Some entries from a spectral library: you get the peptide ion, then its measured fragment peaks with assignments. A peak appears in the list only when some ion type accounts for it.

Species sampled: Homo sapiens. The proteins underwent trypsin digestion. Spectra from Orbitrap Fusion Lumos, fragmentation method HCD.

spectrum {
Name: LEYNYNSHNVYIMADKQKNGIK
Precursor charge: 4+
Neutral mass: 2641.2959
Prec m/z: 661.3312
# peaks
102.055=18 [Imm-E]
104.053=11 [Imm-M]
110.072=6 [Imm-H]
129.102=36 [y1-H2O]
130.087=12 [y1-NH3]
136.076=100 [Imm-Y]
147.113=15 [y1]
215.139=90 [a2]
243.134=48 [b2]
250.119=9 [internal YN-CO]
278.113=24 [internal YN]
317.218=4 [y3]
408.259=5 [y7^2+]
431.259=6 [y4]
559.355=6 [y5]
566.813=5 [y10^2+]
687.413=5 [y6]
746.375=2 [y19^3+]
746.703=4 [y19^3+ M+1]
800.729=5 [y20^3+]
815.510=4 [y7]
930.535=6 [y8]
980.505=4 [y17^2+]
1001.571=2 [y9]
1062.044=4 [y18^2+]
1132.606=8 [y10]
}
Estimated confidence: 99%